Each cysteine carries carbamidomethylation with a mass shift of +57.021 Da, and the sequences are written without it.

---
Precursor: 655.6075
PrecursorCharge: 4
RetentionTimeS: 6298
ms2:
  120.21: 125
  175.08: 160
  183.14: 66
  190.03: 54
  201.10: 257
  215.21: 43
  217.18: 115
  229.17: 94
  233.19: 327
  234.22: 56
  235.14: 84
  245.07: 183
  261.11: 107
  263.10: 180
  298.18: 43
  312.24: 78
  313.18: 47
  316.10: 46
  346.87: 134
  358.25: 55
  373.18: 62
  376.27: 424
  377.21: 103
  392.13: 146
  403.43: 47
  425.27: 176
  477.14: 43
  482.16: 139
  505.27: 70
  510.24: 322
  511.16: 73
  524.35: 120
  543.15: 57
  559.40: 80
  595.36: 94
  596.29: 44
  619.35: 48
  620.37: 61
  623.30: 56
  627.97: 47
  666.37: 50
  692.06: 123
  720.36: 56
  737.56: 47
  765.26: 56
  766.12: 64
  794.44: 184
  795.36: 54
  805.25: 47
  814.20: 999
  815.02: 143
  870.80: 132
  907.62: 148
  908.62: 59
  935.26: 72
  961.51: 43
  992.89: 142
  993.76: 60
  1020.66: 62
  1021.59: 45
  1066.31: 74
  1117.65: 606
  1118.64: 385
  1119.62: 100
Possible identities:
- IFDLFDELPFAGHPIIGAAAVLHR, firm, 99%
PTMs: none
Mass error: -0.0 ppm
Cleavages seen: 20 of 23
From protein: Phenazine biosynthesis protein PhzF (MSMEI_6598, I7GGP2)
Position in protein: 63-86
Residues whose order the peaks leave open: I1-F2, P9-F10, A11-G12
Labelled peaks: 120.21 Imm-F, 175.08 y1, 233.19 a2, 261.11 b2, 298.18 y5(2+), 312.24 y2, 358.25 b3-H2O, 376.27 b3, 377.21 b3 isotope, 425.27 y3, 524.35 y4, 559.40 y11(2+), 595.36 y5, 596.29 y5 isotope, 627.97 y12(2+), 666.37 y6, 692.06 y14(2+), 737.56 y7, 794.44 y8, 795.36 y8 isotope, 814.20 y16(2+), 870.80 y17(2+), 907.62 y9, 908.62 y9 isotope, 935.26 y18(2+), 992.89 y19(2+), 1020.66 y10, 1021.59 y10 isotope, 1066.31 y20(2+), 1117.65 y11, 1118.64 y11 isotope

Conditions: The sample material stems from Mycolicibacterium smegmatis. Conditions of this sample: material: whole cells; medium: Middlebrook 7H9; time: mid-exponential phase (OD600 0.8); genotype: nagA deletion mutant. Proteins were cut into peptides with trypsin. Note that the instrument was Orbitrap Fusion. Fragment m/z values are accurate only to about 0.5.